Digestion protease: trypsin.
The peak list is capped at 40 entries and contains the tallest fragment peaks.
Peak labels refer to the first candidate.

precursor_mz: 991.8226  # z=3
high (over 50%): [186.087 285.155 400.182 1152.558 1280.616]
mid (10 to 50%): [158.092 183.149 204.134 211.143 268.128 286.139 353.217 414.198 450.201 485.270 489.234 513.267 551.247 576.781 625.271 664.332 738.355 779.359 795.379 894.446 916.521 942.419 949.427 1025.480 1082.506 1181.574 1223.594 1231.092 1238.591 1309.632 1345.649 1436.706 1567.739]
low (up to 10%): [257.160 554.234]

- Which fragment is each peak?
  1152.558 y10 | 400.182 b4 | 186.087 b2 | 285.155 b3 | 1280.616 y12 | 1231.092 y24^2 | 158.092 a2 | 942.419 y8 | 576.781 y10^2 | 664.332 y6 | 1436.706 y14 | 551.247 y5 | 204.134 y2 | 513.267 b5 | 625.271 internal PGFDHA | 779.359 y7 | 1223.594 y11 | 1567.739 y15 | 485.270 a5 | 489.234 internal PLYD | 450.201 y4 | 268.128 b3-NH3 | 286.139 internal AVD | 211.143 internal IP | 183.149 internal IP-CO | 554.234 internal PGFDH | 257.160 a3

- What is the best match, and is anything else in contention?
  NAVDIPGFDHALGVMGVGAPLYDLTMDGK
Probability: 99%

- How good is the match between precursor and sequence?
  Against the calculated m/z of 991.8210, the error is +1.6 ppm.